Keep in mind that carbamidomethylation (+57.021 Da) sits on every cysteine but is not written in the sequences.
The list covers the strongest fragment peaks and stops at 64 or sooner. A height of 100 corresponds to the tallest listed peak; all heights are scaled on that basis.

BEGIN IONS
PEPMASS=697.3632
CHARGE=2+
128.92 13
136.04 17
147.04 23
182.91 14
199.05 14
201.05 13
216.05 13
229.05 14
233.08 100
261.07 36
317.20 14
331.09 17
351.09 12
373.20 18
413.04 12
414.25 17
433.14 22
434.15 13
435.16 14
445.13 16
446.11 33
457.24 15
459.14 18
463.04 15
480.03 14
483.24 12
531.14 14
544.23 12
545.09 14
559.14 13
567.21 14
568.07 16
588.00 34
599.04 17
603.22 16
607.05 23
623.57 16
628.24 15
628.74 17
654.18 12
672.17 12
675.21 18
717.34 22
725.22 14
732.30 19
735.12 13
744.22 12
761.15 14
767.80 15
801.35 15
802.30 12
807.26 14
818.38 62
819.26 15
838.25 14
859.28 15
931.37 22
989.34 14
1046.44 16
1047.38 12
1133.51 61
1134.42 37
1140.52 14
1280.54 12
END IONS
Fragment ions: {"147.04": "y1 +K", "373.20": "y3 +LI", "603.22": "y5 +DD", "818.38": "y7 +SQ", "931.37": "y8 +I", "1046.44": "y9 +D", "1133.51": "y10 +S", "567.21": "y10++", "1280.54": "y11 +F", "261.07": "b2 +IF", "463.04": "b4 +SD", "801.35": "y7-NH3", "445.13": "b4-H2O", "233.08": "a2", "435.16": "a4", "819.26": "y7 isotope", "1047.38": "y9 isotope"}
What it could be:
  IFSDISQDDLIK | very strong, 99%
Modified residues: none | Share of listed intensity explained: 38% | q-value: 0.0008 | Organism: Trichodesmium erythraeum | Stretches of unproven order: S6-Q7

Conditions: Sample origin: Trichodesmium erythraeum IMS101. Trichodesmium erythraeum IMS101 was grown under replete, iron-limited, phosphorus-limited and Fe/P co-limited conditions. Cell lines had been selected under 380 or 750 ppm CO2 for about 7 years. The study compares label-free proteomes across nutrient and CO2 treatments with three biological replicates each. Digestion enzyme: trypsin. Mass spectrometer used: Orbitrap Fusion. Expect fragment mass errors of up to 0.5 m/z.